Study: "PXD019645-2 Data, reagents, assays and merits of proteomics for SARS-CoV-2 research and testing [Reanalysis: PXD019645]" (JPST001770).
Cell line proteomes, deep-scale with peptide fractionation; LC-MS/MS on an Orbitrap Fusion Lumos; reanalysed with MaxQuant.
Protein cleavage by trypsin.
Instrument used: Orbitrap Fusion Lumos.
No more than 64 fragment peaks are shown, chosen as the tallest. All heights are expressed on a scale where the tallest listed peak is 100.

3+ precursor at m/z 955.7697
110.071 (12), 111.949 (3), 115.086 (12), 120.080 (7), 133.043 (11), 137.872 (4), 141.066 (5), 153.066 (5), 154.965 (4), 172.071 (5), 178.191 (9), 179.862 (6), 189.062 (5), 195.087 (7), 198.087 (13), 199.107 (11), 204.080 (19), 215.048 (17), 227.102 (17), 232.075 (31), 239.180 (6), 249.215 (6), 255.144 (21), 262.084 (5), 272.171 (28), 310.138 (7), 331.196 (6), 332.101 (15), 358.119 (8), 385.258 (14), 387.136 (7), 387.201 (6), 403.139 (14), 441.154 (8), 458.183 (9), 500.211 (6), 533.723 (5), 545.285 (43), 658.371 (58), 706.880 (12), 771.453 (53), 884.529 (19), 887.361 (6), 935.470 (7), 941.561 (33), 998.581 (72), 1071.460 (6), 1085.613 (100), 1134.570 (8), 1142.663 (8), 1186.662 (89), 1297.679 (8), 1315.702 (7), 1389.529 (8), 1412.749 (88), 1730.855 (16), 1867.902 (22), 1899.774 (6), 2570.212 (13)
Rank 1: AC(cam)GNM(ox)FGLMHGTC(cam)PETSGGLLIC(cam)LPR
Estimated probability: 55%
Alternatives: AC(cam)GNMFGLM(ox)HGTC(cam)PETSGGLLIC(cam)LPR (45%)
Measured neutral mass: 2864.287 Da
Fragment matches (top candidate):
110.071 → imm. H
120.080 → imm. F
133.043 → imm. C(cam)
172.071 → internal GN
195.087 → internal HG
199.107 → internal PE-CO
204.080 → a2
227.102 → internal PE
232.075 → b2
255.144 → y2-NH3
262.084 → internal NM(ox)
272.171 → y2
332.101 → internal C(cam)GN
385.258 → y3
387.136 → internal C(cam)PE
403.139 → b4
545.285 → y4
658.371 → y5
706.880 → y13^2
771.453 → y6
884.529 → y7
941.561 → y8
998.581 → y9
1085.613 → y10
1186.662 → y11
1297.679 → y12-H2O
1315.702 → y12
1412.749 → y13
1730.855 → y16
1867.902 → y17